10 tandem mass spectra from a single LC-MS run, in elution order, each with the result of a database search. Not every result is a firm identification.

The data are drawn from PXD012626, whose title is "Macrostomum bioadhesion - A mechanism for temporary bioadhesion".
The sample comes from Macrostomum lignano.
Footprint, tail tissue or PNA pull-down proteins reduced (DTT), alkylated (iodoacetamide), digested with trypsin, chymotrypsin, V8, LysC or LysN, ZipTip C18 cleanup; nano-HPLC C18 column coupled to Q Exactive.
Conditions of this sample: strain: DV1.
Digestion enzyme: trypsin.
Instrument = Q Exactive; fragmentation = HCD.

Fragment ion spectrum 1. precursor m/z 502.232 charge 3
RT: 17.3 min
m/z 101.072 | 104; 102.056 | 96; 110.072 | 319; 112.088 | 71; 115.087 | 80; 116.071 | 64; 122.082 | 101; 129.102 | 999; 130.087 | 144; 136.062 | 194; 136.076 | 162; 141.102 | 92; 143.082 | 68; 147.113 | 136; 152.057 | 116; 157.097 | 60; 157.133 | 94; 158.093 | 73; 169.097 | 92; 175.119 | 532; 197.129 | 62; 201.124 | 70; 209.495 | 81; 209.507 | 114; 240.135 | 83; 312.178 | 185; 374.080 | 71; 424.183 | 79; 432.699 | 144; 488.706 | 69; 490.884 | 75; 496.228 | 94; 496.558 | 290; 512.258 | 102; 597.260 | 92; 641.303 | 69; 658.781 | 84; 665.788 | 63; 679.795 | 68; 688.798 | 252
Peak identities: nothing assigned
Leading candidate: not identified

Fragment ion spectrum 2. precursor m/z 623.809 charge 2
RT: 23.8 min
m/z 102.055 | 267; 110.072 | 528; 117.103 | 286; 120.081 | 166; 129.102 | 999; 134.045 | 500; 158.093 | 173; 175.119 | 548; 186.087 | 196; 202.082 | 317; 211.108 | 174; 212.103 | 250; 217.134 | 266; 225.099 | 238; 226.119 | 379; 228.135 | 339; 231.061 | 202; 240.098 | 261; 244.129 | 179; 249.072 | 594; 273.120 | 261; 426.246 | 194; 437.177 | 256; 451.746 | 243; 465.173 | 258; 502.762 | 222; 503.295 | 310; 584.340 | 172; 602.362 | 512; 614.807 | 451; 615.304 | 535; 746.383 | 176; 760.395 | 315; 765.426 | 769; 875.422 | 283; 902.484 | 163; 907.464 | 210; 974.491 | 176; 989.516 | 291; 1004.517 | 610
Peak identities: imm. E = 102.055 | imm. H = 110.072 | y1-NH3 = 158.093 | y1 = 175.119 | b2-H2O = 240.098 | y7^2 = 451.746 | b4-NH3 = 465.173 | y4 = 503.295 | y5 = 602.362 | precursor-H2O^2 = 614.807 | precursor-NH3^2 = 615.304 | y6 = 765.426 | y7 = 902.484 | y8 = 989.516
Leading candidate: QESHYVTNLR
Estimated confidence: 90%
Residues the ladder does not order: Q1-E2, T7-L9

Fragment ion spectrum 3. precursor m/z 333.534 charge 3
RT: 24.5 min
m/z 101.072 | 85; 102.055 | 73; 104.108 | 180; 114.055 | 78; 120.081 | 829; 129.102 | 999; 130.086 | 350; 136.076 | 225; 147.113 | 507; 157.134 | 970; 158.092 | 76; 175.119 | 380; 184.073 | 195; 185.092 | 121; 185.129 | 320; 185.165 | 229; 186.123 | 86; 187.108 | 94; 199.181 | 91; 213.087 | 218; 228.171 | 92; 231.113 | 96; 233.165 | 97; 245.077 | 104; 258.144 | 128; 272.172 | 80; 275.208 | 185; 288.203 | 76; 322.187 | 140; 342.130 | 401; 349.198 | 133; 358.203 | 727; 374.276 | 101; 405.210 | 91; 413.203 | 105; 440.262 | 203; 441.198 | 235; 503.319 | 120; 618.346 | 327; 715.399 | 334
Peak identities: imm. E = 102.055 | y1-H2O = 129.102 | y1-NH3 = 130.086 | y1 = 147.113 | a2 = 157.134 | internal PD-CO = 185.092 | b2 = 185.129 | internal PD = 213.087 | internal VK = 228.171 | internal DE = 245.077 | y2 = 275.208 | internal PDE = 342.130 | y6-H2O^2 = 349.198 | y6^2 = 358.203 | y3 = 374.276 | internal VPDE = 441.198 | y4 = 503.319 | y5 = 618.346 | y6 = 715.399
Leading candidate: ALVPDEVKK
Estimated confidence: 99%
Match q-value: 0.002; Residues the ladder does not order: A1-L2

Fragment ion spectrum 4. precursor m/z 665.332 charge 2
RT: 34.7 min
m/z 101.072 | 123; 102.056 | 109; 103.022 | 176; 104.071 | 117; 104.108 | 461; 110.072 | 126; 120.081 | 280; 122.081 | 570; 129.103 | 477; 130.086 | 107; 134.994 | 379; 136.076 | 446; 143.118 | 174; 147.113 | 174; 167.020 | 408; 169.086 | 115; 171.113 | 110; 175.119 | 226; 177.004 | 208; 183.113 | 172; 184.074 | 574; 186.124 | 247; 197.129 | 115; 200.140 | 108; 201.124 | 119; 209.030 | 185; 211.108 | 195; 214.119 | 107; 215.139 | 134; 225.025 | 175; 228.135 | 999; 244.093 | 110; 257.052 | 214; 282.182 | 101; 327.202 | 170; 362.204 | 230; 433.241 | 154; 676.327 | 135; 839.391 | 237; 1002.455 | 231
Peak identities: nothing assigned
Leading candidate: unidentified
Some peaks fit a peptide that may have been co-isolated: INVYYNEATGGK (2+, m/z 664.83): y1 = 147.113 | b2 = 228.135 | b3 = 327.202 | y4 = 362.204 | y5 = 433.241 | y7 = 676.327 | y8 = 839.391 | y9 = 1002.455

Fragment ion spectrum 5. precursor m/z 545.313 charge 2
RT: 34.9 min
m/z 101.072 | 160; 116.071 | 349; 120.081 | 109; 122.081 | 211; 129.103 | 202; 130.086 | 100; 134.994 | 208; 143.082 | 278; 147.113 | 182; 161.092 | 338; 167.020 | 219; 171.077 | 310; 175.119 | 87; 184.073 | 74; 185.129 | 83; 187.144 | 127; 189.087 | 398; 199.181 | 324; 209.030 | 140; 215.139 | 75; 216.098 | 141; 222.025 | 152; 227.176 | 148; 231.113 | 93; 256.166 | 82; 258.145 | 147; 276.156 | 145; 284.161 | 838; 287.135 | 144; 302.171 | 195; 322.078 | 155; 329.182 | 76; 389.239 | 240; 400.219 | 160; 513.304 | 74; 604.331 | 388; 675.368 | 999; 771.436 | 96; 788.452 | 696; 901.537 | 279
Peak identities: imm. Q = 101.072 | y1-H2O = 129.103 | y1-NH3 = 130.086 | y1 = 147.113 | a2 = 161.092 | b2-H2O = 171.077 | internal LA = 185.129 | internal TL-CO = 187.144 | b2 = 189.087 | internal LL-CO = 199.181 | internal TL = 215.139 | internal SQ = 216.098 | internal LL = 227.176 | y2-H2O = 258.145 | y2 = 276.156 | b3-H2O = 284.161 | internal ASQ = 287.135 | b3 = 302.171 | y6-H2O^2 = 329.182 | y3 = 389.239 | internal LASQ = 400.219 | y5 = 604.331 | y6 = 675.368 | y7 = 788.452 | y8 = 901.537
Leading candidate: STLLASQLEK
Estimated confidence: 60%
Could also be: TSILASQLEK, 25%

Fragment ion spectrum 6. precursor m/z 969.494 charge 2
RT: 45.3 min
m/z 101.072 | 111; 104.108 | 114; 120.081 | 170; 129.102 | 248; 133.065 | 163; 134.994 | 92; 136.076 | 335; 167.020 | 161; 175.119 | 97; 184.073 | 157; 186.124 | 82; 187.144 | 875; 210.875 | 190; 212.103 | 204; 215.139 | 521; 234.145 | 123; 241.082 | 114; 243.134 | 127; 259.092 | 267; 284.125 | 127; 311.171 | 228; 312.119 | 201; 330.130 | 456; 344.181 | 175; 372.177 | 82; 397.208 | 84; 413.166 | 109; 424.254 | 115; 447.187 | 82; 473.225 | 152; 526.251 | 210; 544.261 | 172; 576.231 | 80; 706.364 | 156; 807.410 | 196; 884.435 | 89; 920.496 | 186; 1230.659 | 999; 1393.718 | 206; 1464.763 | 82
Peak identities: nothing assigned
Leading candidate: not identified
Some peaks fit a peptide that may have been co-isolated: TIEEAYPNVLTTEELSK (2+, m/z 968.99): b2 = 215.139 | y2 = 234.145 | b3 = 344.181 | b4 = 473.225 | b5 = 544.261 | y6 = 706.364 | y7 = 807.410 | y8 = 920.496 | y11 = 1230.659 | y12 = 1393.718 | y13 = 1464.763

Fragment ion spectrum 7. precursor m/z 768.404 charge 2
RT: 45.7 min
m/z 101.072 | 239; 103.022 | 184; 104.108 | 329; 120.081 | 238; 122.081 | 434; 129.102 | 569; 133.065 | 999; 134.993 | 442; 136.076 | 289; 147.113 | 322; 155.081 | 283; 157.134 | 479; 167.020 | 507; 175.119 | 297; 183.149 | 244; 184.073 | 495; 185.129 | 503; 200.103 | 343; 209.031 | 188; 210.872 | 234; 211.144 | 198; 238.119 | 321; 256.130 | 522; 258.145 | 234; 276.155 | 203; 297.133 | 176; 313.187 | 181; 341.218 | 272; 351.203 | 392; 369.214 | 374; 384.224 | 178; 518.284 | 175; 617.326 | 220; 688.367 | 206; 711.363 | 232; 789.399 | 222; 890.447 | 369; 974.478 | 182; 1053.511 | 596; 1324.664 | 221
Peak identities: nothing assigned
Leading candidate: no reliable match

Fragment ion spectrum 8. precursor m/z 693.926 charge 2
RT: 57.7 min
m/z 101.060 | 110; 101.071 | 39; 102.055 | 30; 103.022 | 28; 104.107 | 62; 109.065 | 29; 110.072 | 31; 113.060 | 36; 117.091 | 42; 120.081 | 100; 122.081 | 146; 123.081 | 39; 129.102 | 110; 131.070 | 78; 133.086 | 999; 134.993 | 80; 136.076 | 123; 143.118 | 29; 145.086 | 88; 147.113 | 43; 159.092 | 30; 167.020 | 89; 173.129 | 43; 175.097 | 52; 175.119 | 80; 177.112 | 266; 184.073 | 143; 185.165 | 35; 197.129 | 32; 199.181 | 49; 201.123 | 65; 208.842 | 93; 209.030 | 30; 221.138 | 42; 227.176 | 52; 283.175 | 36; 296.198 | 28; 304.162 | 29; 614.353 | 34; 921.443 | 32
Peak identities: nothing assigned
Leading candidate: none found

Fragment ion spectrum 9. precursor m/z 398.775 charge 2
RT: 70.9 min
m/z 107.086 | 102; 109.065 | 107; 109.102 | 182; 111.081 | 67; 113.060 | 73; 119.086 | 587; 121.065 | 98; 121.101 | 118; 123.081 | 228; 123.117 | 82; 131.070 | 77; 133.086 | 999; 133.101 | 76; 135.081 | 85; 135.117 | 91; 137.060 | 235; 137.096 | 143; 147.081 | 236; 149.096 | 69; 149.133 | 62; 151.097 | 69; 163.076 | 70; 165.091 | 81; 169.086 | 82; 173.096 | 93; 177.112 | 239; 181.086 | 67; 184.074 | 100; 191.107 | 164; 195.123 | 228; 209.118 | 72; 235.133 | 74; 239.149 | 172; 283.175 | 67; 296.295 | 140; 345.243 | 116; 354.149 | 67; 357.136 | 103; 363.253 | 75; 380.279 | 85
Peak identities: nothing assigned
Leading candidate: no confident match

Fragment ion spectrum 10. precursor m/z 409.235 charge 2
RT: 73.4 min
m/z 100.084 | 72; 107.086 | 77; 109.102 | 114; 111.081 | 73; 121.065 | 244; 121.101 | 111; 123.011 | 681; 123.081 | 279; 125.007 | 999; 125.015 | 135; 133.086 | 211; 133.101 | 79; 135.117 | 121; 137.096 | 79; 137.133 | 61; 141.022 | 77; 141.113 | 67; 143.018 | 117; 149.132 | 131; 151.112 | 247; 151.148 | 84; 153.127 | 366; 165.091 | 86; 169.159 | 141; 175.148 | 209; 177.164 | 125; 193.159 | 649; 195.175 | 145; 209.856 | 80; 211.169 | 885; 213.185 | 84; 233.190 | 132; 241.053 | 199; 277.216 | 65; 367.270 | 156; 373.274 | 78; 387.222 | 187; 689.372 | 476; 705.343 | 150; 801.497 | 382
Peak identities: nothing assigned
Leading candidate: unknown